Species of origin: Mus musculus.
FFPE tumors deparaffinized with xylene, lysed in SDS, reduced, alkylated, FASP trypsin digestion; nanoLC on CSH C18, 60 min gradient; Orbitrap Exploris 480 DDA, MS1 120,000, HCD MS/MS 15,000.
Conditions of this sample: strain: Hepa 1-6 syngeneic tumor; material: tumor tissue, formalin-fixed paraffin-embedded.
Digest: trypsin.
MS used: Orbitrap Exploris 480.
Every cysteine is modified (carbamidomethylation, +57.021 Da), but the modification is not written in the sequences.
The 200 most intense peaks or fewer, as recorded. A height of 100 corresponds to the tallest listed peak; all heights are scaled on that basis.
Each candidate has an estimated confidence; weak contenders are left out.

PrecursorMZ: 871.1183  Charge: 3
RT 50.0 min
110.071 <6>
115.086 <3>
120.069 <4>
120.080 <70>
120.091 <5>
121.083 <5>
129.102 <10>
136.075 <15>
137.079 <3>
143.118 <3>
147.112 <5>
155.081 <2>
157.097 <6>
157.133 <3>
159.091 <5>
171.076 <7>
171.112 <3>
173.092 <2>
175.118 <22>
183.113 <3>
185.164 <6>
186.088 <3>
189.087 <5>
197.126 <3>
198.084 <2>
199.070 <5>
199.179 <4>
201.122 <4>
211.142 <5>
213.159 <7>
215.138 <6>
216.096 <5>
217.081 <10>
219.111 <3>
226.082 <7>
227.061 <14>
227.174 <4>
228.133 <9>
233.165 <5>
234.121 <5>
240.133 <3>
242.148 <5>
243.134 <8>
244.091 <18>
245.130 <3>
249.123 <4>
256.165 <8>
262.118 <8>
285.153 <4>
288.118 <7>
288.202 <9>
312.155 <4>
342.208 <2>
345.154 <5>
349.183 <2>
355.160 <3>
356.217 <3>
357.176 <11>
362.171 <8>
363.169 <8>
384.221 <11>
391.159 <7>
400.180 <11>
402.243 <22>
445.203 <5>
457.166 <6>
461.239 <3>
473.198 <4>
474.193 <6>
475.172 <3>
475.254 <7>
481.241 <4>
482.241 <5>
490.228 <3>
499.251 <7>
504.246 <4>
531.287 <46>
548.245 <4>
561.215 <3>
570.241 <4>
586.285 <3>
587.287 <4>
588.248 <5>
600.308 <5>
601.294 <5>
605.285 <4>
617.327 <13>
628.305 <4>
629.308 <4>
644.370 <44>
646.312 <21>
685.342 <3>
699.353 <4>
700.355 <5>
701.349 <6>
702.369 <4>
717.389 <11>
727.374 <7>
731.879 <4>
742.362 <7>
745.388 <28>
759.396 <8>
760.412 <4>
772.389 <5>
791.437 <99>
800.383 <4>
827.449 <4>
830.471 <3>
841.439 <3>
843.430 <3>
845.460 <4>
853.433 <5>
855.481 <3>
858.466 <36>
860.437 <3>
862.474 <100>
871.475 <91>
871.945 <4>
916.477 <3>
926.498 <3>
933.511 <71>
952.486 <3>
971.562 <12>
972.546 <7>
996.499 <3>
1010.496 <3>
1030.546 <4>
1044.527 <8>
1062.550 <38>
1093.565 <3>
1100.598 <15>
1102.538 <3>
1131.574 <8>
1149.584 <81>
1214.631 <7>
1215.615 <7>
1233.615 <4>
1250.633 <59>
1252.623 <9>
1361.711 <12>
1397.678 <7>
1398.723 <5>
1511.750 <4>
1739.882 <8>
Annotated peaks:
| m/z | ion |
|---|---|
| 175.118 | y1 +R |
| 288.202 | y2 +L |
| 402.243 | y3 +N |
| 531.287 | y4 +E |
| 644.370 | y5 +I |
| 791.437 | y6 +F |
| 862.474 | y7 +A |
| 933.511 | y8 +A |
| 1062.550 | y9 +E |
| 1149.584 | y10 +S |
| 1250.633 | y11 +T |
| 1397.678 | y12 +F |
| 699.353 | y12(2+) |
| 1511.750 | y13 +N |
| 157.097 | b2 +VG |
| 256.165 | b3 +V |
| 384.221 | b4 +Q |
| 499.251 | b5 +D |
| 646.312 | b6 +F |
| 745.388 | b7 +V |
| 858.466 | b8 +L |
| 971.562 | b9 +L |
| 1100.598 | b10 +E |
| 1214.631 | b11 +N |
| 1361.711 | b12 +F |
| 845.460 | y7-17 |
| 916.477 | y8-17 |
| 1044.527 | y9-18 |
| 1131.574 | y10-18 |
| 1233.615 | y11-17 |
| 481.241 | b5-18 |
| 628.305 | b6-18 |
| 727.374 | b7-18 |
| 841.439 | b8-17 |
| 129.102 | a2 |
| 717.389 | a7 |
| 830.471 | a8 |
| 171.076 | int. TS-18 |
| 185.164 | int. VL-28 |
| 189.087 | int. TS |
| 199.070 | int. SE-18 |
| 199.179 | int. LL-28 |
| 213.159 | int. VL |
| 215.138 | int. LE-28 |
| 216.096 | int. QD-28 |
| 217.081 | int. SE |
| 219.111 | int. AF |
| 227.174 | int. LL |
| 228.133 | int. VQ |
| 234.121 | int. NF-28 |
| 243.134 | int. LE |
| 244.091 | int. QD |
| 249.123 | int. FT |
| 262.118 | int. NF |
| 285.153 | int. GVQ |
| 288.118 | int. SEA |
| 356.217 | int. LLE |
| 357.176 | int. LEN |
| 362.171 | int. DFV |
| 391.159 | int. QDF |
| 400.180 | int. GVQD |
| 461.239 | int. AFIE |
| 475.254 | int. DFVL |
| 490.228 | int. VQDF |
| 504.246 | int. LENF |
| 120.080 | imm(F) |
| 121.083 | imm(F) iso1 |
Best match: VGVQDFVLLENFTSEAAFIENLR (almost certain, 99%)
Mods: none
Elemental formula: C119H183N29O37
Calculated mass: 2610.3330 Da
Mass error: +0.0 ppm
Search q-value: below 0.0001
Source protein: Unconventional myosin-Ic (Myo1c, Q9WTI7)
Location: 46-68
Species: Mus musculus